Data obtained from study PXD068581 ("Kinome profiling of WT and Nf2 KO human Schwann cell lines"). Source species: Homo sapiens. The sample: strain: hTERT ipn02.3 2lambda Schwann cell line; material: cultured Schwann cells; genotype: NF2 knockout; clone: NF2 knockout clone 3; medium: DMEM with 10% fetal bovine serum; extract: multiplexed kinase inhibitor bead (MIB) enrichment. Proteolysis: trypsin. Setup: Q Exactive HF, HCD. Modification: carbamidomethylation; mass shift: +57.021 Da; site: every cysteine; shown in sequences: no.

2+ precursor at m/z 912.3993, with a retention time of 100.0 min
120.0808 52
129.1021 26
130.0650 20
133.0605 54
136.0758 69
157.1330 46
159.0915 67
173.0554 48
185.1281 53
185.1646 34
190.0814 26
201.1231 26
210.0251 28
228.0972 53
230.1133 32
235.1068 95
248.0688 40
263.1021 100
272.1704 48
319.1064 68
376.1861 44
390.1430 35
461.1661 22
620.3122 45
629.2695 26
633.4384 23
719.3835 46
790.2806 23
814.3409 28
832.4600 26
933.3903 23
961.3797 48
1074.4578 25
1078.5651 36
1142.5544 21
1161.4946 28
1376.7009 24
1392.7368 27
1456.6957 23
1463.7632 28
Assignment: DFLSEASIM(+15.99)GQFDHPN, high, 99%
Elemental formula: C79H114N20O28S; Intensity explained: 34%
Labelled peaks: 263.10 b2; 235.11 a2; 133.06 y1; 120.08 imm(F); 961.38 y8; 376.19 b3; 230.11 y2; 814.34 y7; 1161.49 y10; 629.27 y5; 1074.46 y9